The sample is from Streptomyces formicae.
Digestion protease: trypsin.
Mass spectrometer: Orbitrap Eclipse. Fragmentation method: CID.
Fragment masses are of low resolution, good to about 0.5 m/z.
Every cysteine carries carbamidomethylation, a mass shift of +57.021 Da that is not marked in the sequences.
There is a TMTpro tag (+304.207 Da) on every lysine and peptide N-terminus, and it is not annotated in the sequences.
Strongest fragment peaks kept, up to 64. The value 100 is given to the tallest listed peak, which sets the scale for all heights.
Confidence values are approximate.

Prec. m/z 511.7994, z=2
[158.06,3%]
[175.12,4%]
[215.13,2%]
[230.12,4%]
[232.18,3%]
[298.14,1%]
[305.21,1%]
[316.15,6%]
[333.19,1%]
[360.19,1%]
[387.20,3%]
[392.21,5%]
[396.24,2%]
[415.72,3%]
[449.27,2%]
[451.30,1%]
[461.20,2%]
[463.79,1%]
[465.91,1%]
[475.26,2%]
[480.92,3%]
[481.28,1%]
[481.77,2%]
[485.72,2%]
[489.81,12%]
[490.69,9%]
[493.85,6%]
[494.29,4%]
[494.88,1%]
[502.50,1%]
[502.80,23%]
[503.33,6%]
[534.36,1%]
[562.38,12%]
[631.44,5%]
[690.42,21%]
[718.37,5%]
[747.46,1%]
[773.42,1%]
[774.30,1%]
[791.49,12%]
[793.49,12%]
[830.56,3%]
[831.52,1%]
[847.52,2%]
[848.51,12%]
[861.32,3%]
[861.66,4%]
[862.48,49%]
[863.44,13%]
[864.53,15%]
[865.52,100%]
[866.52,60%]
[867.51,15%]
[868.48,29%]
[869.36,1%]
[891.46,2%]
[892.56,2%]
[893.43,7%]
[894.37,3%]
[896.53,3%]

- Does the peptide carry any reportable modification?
  None to report.

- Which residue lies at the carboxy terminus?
  It is arginine (R).

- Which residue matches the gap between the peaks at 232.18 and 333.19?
  The difference is 101.01, which corresponds to threonine (T), residue mass 101.05.

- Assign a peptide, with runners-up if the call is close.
  SGLQTGR [almost certain]

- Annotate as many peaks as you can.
  502.80	precursor-H2O 2+
690.42	b4
791.49	b5
848.51	b6
562.38	b3
392.21	b1
631.44	y6
175.12	y1
232.18	y2
830.56	b6-H2O
158.06	y1-NH3
449.27	b2
215.13	y2-NH3
333.19	y3

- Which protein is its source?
  SD-repeat containing protein B domain-containing protein (KY5_0206c, A0A291Q152), residues 766 to 772.

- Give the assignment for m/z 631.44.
  The peak at m/z 631.44 belongs to y6, i.e. the last 6 residues (GLQTGR), charge 1+.